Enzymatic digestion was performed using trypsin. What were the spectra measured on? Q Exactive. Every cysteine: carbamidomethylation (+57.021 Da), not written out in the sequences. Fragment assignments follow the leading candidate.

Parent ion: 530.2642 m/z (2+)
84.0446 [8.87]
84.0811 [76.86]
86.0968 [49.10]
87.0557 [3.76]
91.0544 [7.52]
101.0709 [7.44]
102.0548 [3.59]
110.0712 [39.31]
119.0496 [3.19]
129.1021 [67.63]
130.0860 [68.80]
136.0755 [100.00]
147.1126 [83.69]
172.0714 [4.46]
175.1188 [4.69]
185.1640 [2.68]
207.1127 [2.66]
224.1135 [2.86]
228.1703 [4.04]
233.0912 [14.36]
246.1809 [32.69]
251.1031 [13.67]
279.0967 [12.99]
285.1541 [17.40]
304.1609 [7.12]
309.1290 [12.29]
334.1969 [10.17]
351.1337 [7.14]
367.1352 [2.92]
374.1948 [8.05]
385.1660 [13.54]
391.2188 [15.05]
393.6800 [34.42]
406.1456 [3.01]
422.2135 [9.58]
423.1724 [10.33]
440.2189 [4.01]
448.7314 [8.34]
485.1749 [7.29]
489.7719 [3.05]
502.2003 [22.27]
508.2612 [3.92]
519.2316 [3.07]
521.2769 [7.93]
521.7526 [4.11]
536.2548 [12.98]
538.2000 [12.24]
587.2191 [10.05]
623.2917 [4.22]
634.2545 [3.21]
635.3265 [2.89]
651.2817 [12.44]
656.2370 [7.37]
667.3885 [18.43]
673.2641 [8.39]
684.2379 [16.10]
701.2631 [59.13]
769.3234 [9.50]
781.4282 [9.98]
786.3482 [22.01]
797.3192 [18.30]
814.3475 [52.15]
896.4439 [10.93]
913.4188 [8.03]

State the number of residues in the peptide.
9 residues in total.

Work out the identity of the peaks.
m/z 84.0811: imm. K-NH3
m/z 86.0968: imm. L/I
m/z 87.0557: imm. N
m/z 110.0712: imm. H
m/z 129.1021: y1-H2O
m/z 130.0860: y1-NH3
m/z 136.0755: imm. Y
m/z 147.1126: y1
m/z 172.0714: int GN
m/z 228.1703: y2-H2O
m/z 246.1809: y2
m/z 251.1031: a2
m/z 279.0967: b2
m/z 285.1541: int GNI
m/z 309.1290: int NHG
m/z 334.1969: y6(2+)
m/z 351.1337: b6(2+)
m/z 367.1352: int DNH
m/z 391.2188: y7(2+)
m/z 422.2135: int HGNI
m/z 423.1724: int NHGN
m/z 440.2189: y8-NH3(2+)
m/z 448.7314: y8(2+)
m/z 521.7526: p-NH3(2+)
m/z 587.2191: b5
m/z 667.3885: y6
m/z 673.2641: a6
m/z 684.2379: b6-NH3
m/z 701.2631: b6
m/z 781.4282: y7
m/z 786.3482: a7
m/z 797.3192: b7-NH3
m/z 814.3475: b7
m/z 913.4188: b8

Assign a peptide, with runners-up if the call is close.
- YDNHGNIVK, 0.99

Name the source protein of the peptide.
Dihydrolipoamide acetyltransferase component of pyruvate dehydrogenase complex (MEDL_43426, A0A8S3TA35), residues 443 to 451; the same sequence is also encoded elsewhere (other genes: 1).

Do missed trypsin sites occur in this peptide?
None present.

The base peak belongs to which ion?
m/z 136.0755 = imm. Y; the immonium ion of tyrosine.

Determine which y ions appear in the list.
y1, y2, y6, y7 and y8.